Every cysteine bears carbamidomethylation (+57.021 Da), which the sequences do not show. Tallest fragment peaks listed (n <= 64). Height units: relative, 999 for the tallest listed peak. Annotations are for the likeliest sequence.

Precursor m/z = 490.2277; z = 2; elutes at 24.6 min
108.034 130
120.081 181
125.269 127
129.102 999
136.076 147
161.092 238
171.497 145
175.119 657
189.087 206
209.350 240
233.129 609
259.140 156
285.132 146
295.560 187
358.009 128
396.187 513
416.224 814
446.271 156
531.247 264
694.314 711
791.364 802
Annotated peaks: 416.22 -> y4; 791.36 -> y7; 694.31 -> y6; 175.12 -> y1; 396.19 -> y7^2; 531.25 -> y5; 161.09 -> a2; 189.09 -> b2; 136.08 -> immonium Y
Interpretation: TSPYDSGPR (almost certain)
Monoisotopic mass: 978.4407 Da | Cleavages seen: 5 of 8 | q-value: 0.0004 | Protein: Glycosaminoglycan xylosylkinase (FAM20B, O75063) | Residues: 263-271 | Protein's organism: Homo sapiens

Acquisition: This sample is of Homo sapiens origin. Conditions of this sample: run type: fraction series; material: kidney cortex biopsy, pooled; fraction: gel slice 14. Digestion was done with trypsin. Run on Q Exactive HF.